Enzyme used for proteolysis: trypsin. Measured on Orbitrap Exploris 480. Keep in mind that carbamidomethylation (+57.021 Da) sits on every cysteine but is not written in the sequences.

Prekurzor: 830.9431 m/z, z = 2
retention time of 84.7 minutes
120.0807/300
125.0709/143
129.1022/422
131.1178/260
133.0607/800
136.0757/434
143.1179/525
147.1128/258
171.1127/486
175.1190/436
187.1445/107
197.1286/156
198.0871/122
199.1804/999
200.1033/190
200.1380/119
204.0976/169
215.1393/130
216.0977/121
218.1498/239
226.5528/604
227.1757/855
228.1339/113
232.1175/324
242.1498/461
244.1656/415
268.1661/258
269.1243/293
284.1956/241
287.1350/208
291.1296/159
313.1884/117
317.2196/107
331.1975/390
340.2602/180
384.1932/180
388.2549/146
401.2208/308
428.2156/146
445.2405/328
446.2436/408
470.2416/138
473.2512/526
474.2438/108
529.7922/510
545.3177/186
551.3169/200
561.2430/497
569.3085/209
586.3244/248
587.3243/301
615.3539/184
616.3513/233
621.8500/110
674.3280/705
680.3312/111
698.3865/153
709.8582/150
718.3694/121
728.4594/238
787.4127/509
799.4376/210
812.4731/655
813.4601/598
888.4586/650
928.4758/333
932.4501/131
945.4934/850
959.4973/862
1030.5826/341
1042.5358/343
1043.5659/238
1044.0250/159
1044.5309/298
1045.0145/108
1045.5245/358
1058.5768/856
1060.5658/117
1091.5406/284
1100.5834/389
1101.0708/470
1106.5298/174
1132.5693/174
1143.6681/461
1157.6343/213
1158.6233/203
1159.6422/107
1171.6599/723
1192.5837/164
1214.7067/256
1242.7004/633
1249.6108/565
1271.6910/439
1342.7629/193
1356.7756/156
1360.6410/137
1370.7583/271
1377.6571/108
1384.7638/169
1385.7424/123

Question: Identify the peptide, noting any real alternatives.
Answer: RPYGPFLNIIAQSAN [secure, 99%]

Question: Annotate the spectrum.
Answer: imm. F (120.0807) | y1+ (133.0607) | imm. Y (136.0757) | y2+ (204.0976) | internal AQS-H2O (269.1243) | internal AQS (287.1350) | y3+ (291.1296) | internal IAQ (313.1884) | b8++ (473.2512) | b4+ (474.2438) | b9++ (529.7922) | b11++ (621.8500) | y7-H2O+ (698.3865) | b6+ (718.3694) | b8+ (945.4934) | a9+ (1030.5826) | b9+ (1058.5768) | a10+ (1143.6681) | b10+ (1171.6599) | a11+ (1214.7067) | b11+ (1242.7004) | a12+ (1342.7629) | b12+ (1370.7583)

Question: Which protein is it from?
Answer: ABC-type dipeptide transport system, periplasmic component (Ferpe_0761, H9UBI5), residues 197 to 211.